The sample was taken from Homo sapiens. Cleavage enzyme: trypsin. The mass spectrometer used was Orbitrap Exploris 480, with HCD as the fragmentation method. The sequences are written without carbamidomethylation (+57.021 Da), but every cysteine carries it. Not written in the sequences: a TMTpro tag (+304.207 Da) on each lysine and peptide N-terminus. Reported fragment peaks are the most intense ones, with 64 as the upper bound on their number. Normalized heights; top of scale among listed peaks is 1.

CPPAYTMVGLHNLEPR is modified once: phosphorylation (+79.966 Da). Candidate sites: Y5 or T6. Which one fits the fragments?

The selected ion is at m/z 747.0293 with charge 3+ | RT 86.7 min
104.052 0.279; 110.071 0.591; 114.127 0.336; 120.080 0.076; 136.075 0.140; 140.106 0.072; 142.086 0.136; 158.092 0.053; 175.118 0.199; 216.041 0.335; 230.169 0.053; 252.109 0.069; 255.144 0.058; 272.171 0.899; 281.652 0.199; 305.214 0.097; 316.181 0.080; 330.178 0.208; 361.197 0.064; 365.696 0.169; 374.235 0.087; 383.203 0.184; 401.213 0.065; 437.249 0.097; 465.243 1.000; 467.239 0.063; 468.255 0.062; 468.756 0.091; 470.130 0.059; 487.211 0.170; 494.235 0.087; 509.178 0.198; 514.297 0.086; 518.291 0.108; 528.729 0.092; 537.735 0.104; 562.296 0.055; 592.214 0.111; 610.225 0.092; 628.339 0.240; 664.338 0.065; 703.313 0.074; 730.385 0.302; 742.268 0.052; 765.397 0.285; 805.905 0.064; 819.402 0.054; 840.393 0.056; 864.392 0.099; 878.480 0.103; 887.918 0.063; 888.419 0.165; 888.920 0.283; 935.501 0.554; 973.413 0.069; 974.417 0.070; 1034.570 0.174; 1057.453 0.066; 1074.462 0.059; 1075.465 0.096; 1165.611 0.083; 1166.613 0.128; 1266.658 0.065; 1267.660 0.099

When tested against b5 at 973.413 and y11 at 1266.658, the placement at Y5 holds and the placement at T6 does not. The site is Y5: CPPAY(ph)TMVGLHNLEPR.

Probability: 0.99
Annotation: imm. M (104.052), imm. H (110.071), imm. Y (136.075), y1-NH3 (158.092), y1 (175.118), imm. Y(ph) (216.041), internal-HN (252.109), y2-NH3 (255.144), y2 (272.171), tag ion (305.214), y6^2 (383.203), y3 (401.213), a1 (437.249), b1 (465.243), y8^2 (468.255), internal-HNLE (494.235), internal-PPAY(ph) (509.178), y4 (514.297), b2 (562.296), internal-PPAY(ph)T (610.225), y5 (628.339), b4 (730.385), y6 (765.397), y7 (878.480), y15^2 (887.918), y8 (935.501), b5 (973.413), b5 isotope (974.417), y9 (1034.570), b6 (1074.462), y10 (1165.611), y11 (1266.658), y11 isotope (1267.660)